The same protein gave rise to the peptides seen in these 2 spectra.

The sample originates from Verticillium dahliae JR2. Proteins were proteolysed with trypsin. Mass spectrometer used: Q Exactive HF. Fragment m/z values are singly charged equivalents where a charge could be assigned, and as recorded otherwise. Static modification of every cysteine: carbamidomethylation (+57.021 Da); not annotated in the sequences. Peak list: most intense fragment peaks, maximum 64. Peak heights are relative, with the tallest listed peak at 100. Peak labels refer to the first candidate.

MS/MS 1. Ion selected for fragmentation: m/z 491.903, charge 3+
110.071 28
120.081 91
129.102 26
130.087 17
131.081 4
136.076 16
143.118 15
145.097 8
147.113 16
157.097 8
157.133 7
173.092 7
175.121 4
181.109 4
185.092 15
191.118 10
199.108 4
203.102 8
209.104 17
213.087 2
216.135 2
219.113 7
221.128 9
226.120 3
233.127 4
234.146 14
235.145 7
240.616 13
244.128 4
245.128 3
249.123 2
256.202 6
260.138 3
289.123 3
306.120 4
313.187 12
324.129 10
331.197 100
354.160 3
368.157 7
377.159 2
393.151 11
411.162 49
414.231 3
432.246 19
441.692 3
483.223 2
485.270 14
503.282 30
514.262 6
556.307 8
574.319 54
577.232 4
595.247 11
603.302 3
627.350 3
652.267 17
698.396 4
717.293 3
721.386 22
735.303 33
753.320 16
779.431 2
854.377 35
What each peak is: imm H at 110.071; imm F at 120.081; y1-H2O at 129.102; y1-NH3 at 130.087; int(AT-CO) at 145.097; y1 at 147.113; y3-H2O 2+ at 157.097; int(AT) at 173.092; a2 at 181.109; int(SP) at 185.092; int(FA-CO) at 191.118; int(TP) at 199.108; b2 at 209.104; y2-H2O at 216.135; int(FA) at 219.113; int(TF-CO) at 221.128; int(AAT-H2O) at 226.120; y2 at 234.146; int(AAT) at 244.128; int(TF) at 249.123; b6-H2O 2+ at 289.123; b3-H2O at 306.120; y3-H2O at 313.187; b3 at 324.129; y3 at 331.197; b8-H2O 2+ at 368.157; b8 2+ at 377.159; b4-H2O at 393.151; b4 at 411.162; y4-H2O at 414.231; y4 at 432.246; b9-H2O 2+ at 441.692; y5-H2O at 485.270; y5 at 503.282; y6-H2O at 556.307; y6 at 574.319; b6-H2O at 577.232; b6 at 595.247; b7 at 652.267; y7 at 721.386; b8-H2O at 735.303; b8 at 753.320
Peptide matches: {"HADSPSGTFAATPSK": "firm, 99%"}

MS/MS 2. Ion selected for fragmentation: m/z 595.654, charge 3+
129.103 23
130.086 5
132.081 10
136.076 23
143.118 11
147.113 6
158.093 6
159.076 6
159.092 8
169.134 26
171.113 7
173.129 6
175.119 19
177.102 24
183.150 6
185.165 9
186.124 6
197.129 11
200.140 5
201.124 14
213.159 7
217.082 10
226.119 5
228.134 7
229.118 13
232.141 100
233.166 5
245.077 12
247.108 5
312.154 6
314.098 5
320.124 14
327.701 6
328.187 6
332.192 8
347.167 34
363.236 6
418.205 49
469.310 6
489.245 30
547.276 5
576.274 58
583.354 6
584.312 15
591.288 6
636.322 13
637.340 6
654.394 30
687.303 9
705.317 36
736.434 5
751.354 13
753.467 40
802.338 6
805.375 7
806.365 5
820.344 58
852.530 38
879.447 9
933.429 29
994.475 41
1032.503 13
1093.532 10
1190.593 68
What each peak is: int(GL-CO) at 143.118; y1-NH3 at 158.093; int(SA) at 159.076; int(GL) at 171.113; y1 at 175.119; int(VI-CO) at 185.165; b2 at 186.124; int(LN-CO) at 200.140; int(ID-CO) at 201.124; int(VI) at 213.159; int(ES) at 217.082; b3-NH3 at 226.119; int(LN) at 228.134; int(ID) at 229.118; y2 at 232.141; int(DE) at 245.077; b7 2+ at 327.701; int(VID) at 328.187; y3 at 347.167; y4 at 418.205; b5 at 469.310; y5 at 489.245; y6 at 576.274; b6 at 583.354; b7 at 654.394; y7-H2O at 687.303; y7 at 705.317; b8-NH3 at 736.434; b8 at 753.467; y8-H2O at 802.338; y8 at 820.344; b9 at 852.530; y9 at 933.429; y10 at 1032.503
Peptide matches: {"GKGLLNAVVIDESAAN[+0.9840]GR": "firm, 99%"}

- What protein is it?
  Ornithine aminotransferase (BJF96_g1823, A0A2J8F4Y4).

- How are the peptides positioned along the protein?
  HADSPSGTFAATPSK (4-18), GKGLLNAVVIDESAANGR (367-384).

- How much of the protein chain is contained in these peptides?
  7% (33 of 444 residues).